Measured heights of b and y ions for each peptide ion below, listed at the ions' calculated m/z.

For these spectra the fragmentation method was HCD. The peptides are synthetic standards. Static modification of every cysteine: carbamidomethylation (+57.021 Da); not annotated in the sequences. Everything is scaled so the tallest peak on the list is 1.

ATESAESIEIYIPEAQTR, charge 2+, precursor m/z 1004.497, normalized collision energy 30
173.09: 0.047 b2
175.12: 0.070 y1
276.17: 0.029 y2
389.17: 0.046 b4
404.23: 0.023 y3
460.20: 0.041 b5
475.26: 0.135 y4
589.25: 0.068 b6
676.28: 0.060 b7
701.36: 1.000 y6
814.44: 0.267 y7
918.41: 0.057 b9
977.51: 0.407 y8
1031.49: 0.033 b10
1090.59: 0.153 y9
1219.63: 0.290 y10
1332.72: 0.060 y11
1419.75: 0.083 y12

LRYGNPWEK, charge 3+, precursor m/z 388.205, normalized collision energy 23
147.11: 0.066 y1
245.64: 0.006 b4^2+
270.19: 0.052 b2
276.16: 0.077 y2
280.15: 1.000 y4^2+
302.66: 0.070 b5^2+
351.19: 0.021 b6^2+
433.26: 0.014 b3
444.23: 0.003 b7^2+
447.21: 0.006 y7^2+
462.23: 0.194 y3
490.28: 0.389 b4
508.75: 0.005 b8^2+
525.26: 0.028 y8^2+
559.29: 0.629 y4
604.32: 0.493 b5
673.33: 0.007 y5
730.35: 0.005 y6
887.45: 0.005 b7

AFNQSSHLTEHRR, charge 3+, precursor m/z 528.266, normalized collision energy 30
175.12: 0.070 y1
219.11: 0.110 b2
234.64: 0.026 y3^2+
333.16: 0.016 b3
406.23: 0.014 y6^2+
468.28: 0.019 y3
518.28: 0.116 y8^2+
561.79: 0.382 y9^2+
625.82: 0.282 y10^2+
682.84: 1.000 y11^2+
756.38: 0.026 y12^2+

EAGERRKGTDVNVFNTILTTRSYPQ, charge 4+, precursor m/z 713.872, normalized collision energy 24
147.08: 0.148 y1
244.13: 0.674 y2
258.11: 0.015 b3
407.19: 0.029 y3
426.71: 0.016 y7^2+
471.58: 0.016 b13^3+
483.26: 0.045 y8^2+
539.80: 0.021 y9^2+
550.78: 0.042 b10^2+
558.62: 0.064 b15^3+
590.32: 0.011 y10^2+
592.30: 0.355 b16^3+
600.31: 0.016 b11^2+
629.99: 0.064 b17^3+
657.33: 0.043 b12^2+
667.69: 0.035 b18^3+
701.37: 0.043 b19^3+
706.87: 0.147 b13^2+
751.37: 0.113 y6
770.41: 0.016 y13^2+
780.40: 0.141 b14^2+
787.09: 0.045 b21^3+
816.10: 0.115 b22^3+
827.43: 0.021 y14^2+
827.45: 0.021 b7
837.42: 0.148 b15^2+
852.42: 0.372 y7
870.45: 1.000 b23^3+
887.95: 0.294 b16^2+
944.49: 0.212 b17^2+
965.51: 0.547 y8
1001.03: 0.018 b18^2+
1078.59: 0.050 y9
1155.61: 0.020 y20^2+
1179.64: 0.022 y10
1293.68: 0.018 y11